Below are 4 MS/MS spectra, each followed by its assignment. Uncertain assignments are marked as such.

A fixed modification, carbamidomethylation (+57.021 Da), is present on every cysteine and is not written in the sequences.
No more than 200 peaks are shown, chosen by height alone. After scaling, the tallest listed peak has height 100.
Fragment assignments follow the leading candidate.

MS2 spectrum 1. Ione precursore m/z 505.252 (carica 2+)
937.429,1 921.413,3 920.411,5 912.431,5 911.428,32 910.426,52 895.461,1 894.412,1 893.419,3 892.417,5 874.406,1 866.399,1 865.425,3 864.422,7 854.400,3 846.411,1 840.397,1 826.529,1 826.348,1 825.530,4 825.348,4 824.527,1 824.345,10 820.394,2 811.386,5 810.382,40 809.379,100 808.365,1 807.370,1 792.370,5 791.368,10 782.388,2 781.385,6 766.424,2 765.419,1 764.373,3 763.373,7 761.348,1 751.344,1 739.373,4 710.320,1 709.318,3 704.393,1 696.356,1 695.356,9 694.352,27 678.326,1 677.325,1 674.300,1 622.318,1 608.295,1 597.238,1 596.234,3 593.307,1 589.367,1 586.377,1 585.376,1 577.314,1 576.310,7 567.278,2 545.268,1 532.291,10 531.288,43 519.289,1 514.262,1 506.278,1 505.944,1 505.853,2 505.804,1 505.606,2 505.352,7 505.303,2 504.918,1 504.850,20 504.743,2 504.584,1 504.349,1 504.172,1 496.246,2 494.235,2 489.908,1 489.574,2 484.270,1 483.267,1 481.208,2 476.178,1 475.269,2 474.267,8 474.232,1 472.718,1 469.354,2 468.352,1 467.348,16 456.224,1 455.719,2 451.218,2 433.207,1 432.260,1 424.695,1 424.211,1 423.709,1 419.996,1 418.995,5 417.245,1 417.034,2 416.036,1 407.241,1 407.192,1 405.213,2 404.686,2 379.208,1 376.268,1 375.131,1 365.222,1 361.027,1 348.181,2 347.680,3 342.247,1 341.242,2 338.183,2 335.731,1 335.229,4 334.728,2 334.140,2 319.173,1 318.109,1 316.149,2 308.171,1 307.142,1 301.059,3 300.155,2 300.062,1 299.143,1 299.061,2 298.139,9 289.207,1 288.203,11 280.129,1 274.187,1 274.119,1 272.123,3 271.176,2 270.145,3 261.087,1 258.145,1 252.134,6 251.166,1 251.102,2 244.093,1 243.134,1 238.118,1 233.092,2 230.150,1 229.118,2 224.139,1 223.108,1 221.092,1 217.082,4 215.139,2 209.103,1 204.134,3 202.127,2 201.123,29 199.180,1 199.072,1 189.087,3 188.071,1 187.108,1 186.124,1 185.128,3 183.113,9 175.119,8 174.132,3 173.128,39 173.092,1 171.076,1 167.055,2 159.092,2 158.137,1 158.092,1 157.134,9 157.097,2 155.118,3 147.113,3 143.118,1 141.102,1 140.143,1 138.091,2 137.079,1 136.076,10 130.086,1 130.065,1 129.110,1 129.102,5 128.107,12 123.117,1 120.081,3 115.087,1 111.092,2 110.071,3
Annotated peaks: 175.119 [y1 +R]; 288.203 [y2 +L]; 417.245 [y3 +E]; 474.267 [y4 +G]; 531.288 [y5 +G]; 694.352 [y6 +Y]; 347.680 [y6++]; 809.379 [y7 +S(fo)]; 910.426 [y8 +T]; 455.719 [y8++]; 201.123 [b2 +VT]; 316.149 [b3 +S(fo)]; 158.092 [y1-NH3]; 271.176 [y2-NH3]; 514.262 [y5-NH3]; 677.325 [y6-NH3]; 791.368 [y7-H2O]; 892.417 [y8-H2O]; 183.113 [b2-H2O]; 298.139 [b3-H2O]; 173.128 [a2]; 496.246 [precursor-H2O++]; 189.087 [internal TS(fo)-CO]; 199.072 [internal TS(fo)-H2O]; 215.139 [internal EL-CO]; 217.082 [internal TS(fo)]; 221.092 [internal YG]; 243.134 [internal EL]; 244.093 [internal GGE]; 300.155 [internal GEL]; 136.076 [Y immonium]; 137.079 [Y immonium isotope]; 174.132 [a2 isotope]; 202.127 [b2 isotope]; 289.207 [y2 isotope]; 299.143 [b3-H2O isotope]; 348.181 [y6++ isotope]; 456.224 [y8++ isotope]; 475.269 [y4 isotope]; 532.291 [y5 isotope]; 695.356 [y6 isotope]; 696.356 [y6 2nd isotope]; 792.370 [y7-H2O isotope]; 810.382 [y7 isotope]; 811.386 [y7 2nd isotope]; 893.419 [y8-H2O isotope]; 911.428 [y8 isotope]; 912.431 [y8 2nd isotope]
Ranking:
1. VTS(fo)YGGELR (90%)
From protein: Basement membrane-specific heparan sulfate proteoglycan core protein (HSPG2, P98160); Order taken from the database: none

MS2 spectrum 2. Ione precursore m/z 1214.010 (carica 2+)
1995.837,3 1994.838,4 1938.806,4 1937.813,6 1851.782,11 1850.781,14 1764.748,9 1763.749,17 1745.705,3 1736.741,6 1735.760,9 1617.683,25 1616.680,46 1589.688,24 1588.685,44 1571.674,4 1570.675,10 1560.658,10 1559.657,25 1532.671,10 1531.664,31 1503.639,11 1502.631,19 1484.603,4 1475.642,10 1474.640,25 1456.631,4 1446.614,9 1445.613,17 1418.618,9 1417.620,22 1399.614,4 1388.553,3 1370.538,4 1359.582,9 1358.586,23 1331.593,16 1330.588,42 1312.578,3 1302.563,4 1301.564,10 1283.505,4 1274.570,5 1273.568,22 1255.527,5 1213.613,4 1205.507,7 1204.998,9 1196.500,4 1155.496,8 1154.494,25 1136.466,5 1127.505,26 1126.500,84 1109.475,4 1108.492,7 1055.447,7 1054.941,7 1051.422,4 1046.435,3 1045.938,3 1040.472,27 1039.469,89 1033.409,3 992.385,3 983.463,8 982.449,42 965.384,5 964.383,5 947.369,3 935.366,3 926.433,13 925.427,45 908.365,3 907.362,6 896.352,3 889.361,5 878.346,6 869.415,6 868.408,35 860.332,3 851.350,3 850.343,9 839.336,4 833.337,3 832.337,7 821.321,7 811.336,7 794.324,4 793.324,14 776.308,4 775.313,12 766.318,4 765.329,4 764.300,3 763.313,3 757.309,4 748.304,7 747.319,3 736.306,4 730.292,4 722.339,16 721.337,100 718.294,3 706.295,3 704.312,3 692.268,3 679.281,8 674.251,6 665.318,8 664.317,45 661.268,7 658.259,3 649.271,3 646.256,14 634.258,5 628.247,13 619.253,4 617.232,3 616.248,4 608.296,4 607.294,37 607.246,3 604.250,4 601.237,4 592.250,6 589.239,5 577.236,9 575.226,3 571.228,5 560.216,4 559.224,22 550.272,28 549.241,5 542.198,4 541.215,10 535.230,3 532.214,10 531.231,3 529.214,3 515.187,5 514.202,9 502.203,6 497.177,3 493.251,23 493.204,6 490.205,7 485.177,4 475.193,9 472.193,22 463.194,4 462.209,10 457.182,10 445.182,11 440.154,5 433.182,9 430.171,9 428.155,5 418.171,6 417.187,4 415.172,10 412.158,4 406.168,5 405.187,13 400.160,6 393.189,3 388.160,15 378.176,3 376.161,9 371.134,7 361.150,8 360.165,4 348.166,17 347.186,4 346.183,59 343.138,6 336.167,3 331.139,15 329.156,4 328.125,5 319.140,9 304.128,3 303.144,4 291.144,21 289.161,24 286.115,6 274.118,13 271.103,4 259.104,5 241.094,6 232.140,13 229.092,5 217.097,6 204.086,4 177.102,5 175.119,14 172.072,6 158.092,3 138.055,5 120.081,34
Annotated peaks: 175.119 [y1 +R]; 232.140 [y2 +G]; 289.161 [y3 +G]; 346.183 [y4 +G]; 493.251 [y5 +F]; 550.272 [y6 +G]; 607.294 [y7 +G]; 664.317 [y8 +G]; 721.337 [y9 +G]; 868.408 [y10 +F]; 925.427 [y11 +G]; 982.449 [y12 +G]; 1039.469 [y13 +G]; 1126.500 [y14 +S]; 1273.568 [y15 +F]; 1330.588 [y16 +G]; 1445.613 [y17 +S(fo)]; 1502.631 [y18 +G]; 1559.657 [y19 +G]; 1616.680 [y20 +G]; 1763.749 [y21 +F]; 1850.781 [y22 +S]; 1937.813 [y23 +S]; 1994.838 [y24 +G]; 1054.941 [y26++ +GG]; 172.072 [b3 +GGG]; 319.140 [b4 +F]; 376.161 [b5 +G]; 433.182 [b6 +G]; 490.205 [b7 +G]; 577.236 [b8 +S]; 811.336 [b10 +SF]; 1388.553 [b17]; 158.092 [y1-NH3]; 329.156 [y4-NH3]; 704.312 [y9-NH3]; 1108.492 [y14-H2O]; 1109.475 [y14-NH3]; 1312.578 [y16-H2O]; 1045.938 [y26-H2O++]; 415.172 [b6-H2O]; 472.193 [b7-H2O]; 559.224 [b8-H2O]; 646.256 [b9-H2O]; 793.324 [b10-H2O]; 850.343 [b11-H2O]; 907.362 [b12-H2O]; 964.383 [b13-H2O]; 1283.505 [b16-H2O]; 1370.538 [b17-H2O]; 1745.705 [b22-H2O]; 291.144 [a4]; 348.166 [a5]; 405.187 [a6]; 462.209 [a7]; 549.241 [a8]; 1204.998 [precursor-H2O++]; 229.092 [internal GGGG]; 259.104 [internal GGGS]; 120.081 [F immonium]; 347.186 [y4 isotope]; 608.296 [y7 isotope]; 665.318 [y8 isotope]; 722.339 [y9 isotope]; 794.324 [b10-H2O isotope]; 851.350 [b11-H2O isotope]; 869.415 [y10 isotope]; 908.365 [b12-H2O isotope]; 926.433 [y11 isotope]; 965.384 [b13-H2O isotope]; 1040.472 [y13 isotope]; 1046.435 [y26-H2O++ isotope]; 1055.447 [y26++ isotope]; 1127.505 [y14 isotope]; 1205.507 [precursor-H2O++ isotope]; 1274.570 [y15 isotope]; 1331.593 [y16 isotope]; 1446.614 [y17 isotope]; 1503.639 [y18 isotope]; 1560.658 [y19 isotope]; 1617.683 [y20 isotope]; 1764.748 [y21 isotope]; 1851.782 [y22 isotope]; 1938.806 [y23 isotope]; 1995.837 [y24 isotope]
Ranking:
1. GGGFGGGSSFGGGS(fo)GFSGGGFGGGGFGGGR (80%)
2. GGGFGGGSSFGGGSGFS(fo)GGGFGGGGFGGGR (5%)
3. none of these (15%)
From protein: Keratin, type II cytoskeletal 2 epidermal (KRT2, P35908)

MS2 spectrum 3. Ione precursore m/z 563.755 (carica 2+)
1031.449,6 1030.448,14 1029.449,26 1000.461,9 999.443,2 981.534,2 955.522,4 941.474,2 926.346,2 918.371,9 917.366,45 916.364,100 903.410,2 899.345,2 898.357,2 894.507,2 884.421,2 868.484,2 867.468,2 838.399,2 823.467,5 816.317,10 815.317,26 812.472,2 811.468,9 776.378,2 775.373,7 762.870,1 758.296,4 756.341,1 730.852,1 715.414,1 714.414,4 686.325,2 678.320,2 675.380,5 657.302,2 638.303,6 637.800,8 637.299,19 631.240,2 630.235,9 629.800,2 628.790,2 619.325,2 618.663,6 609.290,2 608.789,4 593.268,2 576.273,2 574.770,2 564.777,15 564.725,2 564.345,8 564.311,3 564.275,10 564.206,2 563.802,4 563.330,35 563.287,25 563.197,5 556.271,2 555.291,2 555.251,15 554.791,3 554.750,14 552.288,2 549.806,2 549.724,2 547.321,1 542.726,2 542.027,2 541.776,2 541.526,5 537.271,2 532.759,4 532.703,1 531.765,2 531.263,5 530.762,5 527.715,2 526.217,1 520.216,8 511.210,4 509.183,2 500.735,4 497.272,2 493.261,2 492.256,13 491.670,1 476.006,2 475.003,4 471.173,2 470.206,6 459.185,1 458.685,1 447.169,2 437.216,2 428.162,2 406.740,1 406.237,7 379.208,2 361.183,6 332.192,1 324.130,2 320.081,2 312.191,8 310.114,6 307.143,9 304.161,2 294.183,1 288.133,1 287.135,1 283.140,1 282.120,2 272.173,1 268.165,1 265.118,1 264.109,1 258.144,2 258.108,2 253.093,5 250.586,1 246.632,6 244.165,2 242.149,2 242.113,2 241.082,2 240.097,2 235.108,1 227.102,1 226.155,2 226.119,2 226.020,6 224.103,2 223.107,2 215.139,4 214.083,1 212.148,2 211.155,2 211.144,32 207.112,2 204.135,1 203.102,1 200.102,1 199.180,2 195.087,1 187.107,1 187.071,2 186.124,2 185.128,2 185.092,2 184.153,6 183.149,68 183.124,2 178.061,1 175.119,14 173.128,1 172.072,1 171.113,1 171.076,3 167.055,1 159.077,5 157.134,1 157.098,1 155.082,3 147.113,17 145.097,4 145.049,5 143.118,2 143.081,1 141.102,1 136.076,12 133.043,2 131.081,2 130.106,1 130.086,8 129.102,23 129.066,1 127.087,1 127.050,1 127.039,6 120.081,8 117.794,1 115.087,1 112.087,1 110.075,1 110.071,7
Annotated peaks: 147.113 [y1 +K]; 307.143 [y2 +C]; 470.206 [y3 +Y]; 630.235 [y4 +C]; 758.296 [y5 +Q]; 815.317 [y6 +G]; 916.364 [y7 +T]; 458.685 [y7++]; 1029.449 [y8 +L]; 211.144 [b2 +PL]; 312.191 [b3 +T]; 497.272 [b5 +GQ]; 657.302 [b6 +C]; 129.102 [y1-H2O]; 130.086 [y1-NH3]; 898.357 [y7-H2O]; 899.345 [y7-NH3]; 294.183 [b3-H2O]; 183.149 [a2]; 554.750 [precursor-H2O++]; 131.081 [internal TG-CO]; 159.077 [internal TG]; 215.139 [internal LT]; 287.135 [internal TGQ]; 509.183 [internal GQCY]; 133.043 [C(cam) immonium]; 136.076 [Y immonium]; 130.106 [y1-H2O isotope]; 184.153 [a2 isotope]; 212.148 [b2 isotope]; 459.185 [y7++ isotope]; 555.251 [precursor-H2O++ isotope]; 631.240 [y4 isotope]; 816.317 [y6 isotope]; 917.366 [y7 isotope]; 918.371 [y7 2nd isotope]; 1030.448 [y8 isotope]; 1031.449 [y8 2nd isotope]
Ranking:
1. PLTGQCYCK (99%)
From protein: Laminin subunit alpha-5 (LAMA5, O15230); Order taken from the database: none

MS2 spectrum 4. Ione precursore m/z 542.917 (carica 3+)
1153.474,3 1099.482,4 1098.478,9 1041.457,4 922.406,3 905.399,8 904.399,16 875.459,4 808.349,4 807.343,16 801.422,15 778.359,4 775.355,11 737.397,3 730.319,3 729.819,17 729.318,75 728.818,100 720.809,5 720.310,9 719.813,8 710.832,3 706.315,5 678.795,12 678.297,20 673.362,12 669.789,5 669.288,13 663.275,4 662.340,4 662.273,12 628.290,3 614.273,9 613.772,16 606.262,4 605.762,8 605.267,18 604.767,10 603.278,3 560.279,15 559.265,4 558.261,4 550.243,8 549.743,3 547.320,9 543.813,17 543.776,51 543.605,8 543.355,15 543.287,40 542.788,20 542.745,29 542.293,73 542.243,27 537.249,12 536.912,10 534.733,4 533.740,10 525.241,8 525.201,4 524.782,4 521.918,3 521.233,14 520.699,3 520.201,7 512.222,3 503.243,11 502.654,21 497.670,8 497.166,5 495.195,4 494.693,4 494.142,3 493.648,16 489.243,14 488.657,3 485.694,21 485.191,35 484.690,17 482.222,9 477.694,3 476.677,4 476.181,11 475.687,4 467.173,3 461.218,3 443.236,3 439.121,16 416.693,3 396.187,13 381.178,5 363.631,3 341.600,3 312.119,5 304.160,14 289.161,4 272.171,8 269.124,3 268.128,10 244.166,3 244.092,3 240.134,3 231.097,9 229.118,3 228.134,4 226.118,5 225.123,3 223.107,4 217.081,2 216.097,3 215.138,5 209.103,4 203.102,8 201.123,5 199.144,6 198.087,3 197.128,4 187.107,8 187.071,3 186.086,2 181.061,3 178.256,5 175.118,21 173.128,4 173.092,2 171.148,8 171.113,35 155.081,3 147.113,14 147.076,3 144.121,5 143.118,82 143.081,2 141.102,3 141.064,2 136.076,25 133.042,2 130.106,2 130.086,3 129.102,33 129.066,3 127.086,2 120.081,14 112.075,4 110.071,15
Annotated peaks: 175.118 [y1 +R]; 304.160 [y2 +E]; 662.273 [y5 +S(fo)NE]; 775.355 [y6 +L]; 904.399 [y7 +E]; 1041.457 [y8 +H]; 521.233 [y8++]; 1098.478 [y9 +G]; 549.743 [y9++]; 613.772 [y10++ +Q]; 678.297 [y11++ +E]; 728.818 [y12++ +T]; 778.359 [y13++ +V]; 171.113 [b2 +AV]; 512.222 [y8-H2O++]; 604.767 [y10-H2O++]; 669.288 [y11-H2O++]; 719.813 [y12-H2O++]; 720.310 [y12-NH3++]; 706.315 [b7-NH3]; 143.118 [a2]; 244.166 [a3]; 536.912 [precursor-H2O+++]; 173.128 [internal VT-CO]; 186.086 [internal QG]; 201.123 [internal VT]; 203.102 [internal TE-CO]; 216.097 [internal NE-CO]; 229.118 [internal LS(fo)]; 231.097 [internal TE]; 244.092 [internal NE]; 110.071 [H immonium]; 144.121 [a2 isotope]; 537.249 [precursor-H2O+++ isotope]; 614.273 [y10++ isotope]; 663.275 [y5 isotope]; 669.789 [y11-H2O++ isotope]; 678.795 [y11++ isotope]; 720.809 [y12-NH3++ isotope]; 729.318 [y12++ isotope]; 729.819 [y12++ 2nd isotope]; 730.319 [y12++ 3rd isotope]; 905.399 [y7 isotope]; 1099.482 [y9 isotope]
Ranking:
1. AVTEQGHELS(fo)NEER (85%)
2. none of these (15%)
From protein: 14-3-3 protein beta/alpha (YWHAB, P31946); Order taken from the database: S10-E12

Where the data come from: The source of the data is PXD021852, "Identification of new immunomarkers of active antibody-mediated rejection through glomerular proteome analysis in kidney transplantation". The material is from Homo sapiens. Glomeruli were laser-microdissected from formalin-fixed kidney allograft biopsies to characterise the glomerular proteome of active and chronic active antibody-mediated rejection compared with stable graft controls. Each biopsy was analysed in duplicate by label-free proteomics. Protein cleavage by trypsin. Spectra from Orbitrap Fusion Lumos.